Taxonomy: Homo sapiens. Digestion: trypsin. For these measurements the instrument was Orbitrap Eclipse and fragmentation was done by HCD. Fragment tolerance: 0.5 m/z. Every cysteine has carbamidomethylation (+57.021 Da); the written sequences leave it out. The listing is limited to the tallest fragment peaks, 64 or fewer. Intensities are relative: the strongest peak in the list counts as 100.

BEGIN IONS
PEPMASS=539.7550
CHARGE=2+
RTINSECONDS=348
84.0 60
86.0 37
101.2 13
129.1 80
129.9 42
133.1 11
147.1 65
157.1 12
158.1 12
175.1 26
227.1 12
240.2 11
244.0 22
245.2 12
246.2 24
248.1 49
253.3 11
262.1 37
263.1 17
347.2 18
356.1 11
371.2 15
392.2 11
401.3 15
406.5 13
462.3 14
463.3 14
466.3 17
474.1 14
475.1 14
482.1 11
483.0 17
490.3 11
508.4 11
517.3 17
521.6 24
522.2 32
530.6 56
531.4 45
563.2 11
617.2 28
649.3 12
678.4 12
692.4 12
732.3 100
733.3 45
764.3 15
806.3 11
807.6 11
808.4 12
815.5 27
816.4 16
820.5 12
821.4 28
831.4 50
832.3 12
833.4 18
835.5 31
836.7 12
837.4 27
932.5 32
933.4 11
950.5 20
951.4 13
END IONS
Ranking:
  SREEDDVTK 0.99
Modifications: none; Matched intensity: 42%; Bonds covered: 5 of 8; Protein match: Wolframin (WFS1, O76024); Location: 792-800; Organism: Homo sapiens; Observed mass: 1077.495 Da
Peak labels: 147.1 is y1 | 248.1 is y2 | 347.2 is y3 | 462.3 is y4 | 835.5 is y7 | 244.0 is b2 | 617.2 is b5 | 732.3 is b6 | 831.4 is b7 | 932.5 is b8 | 129.1 is y1-H2O | 227.1 is b2-NH3 | 356.1 is b3-NH3 | 530.6 is precursor-H2O++ | 733.3 is b6 isotope | 832.3 is b7 isotope | 933.4 is b8 isotope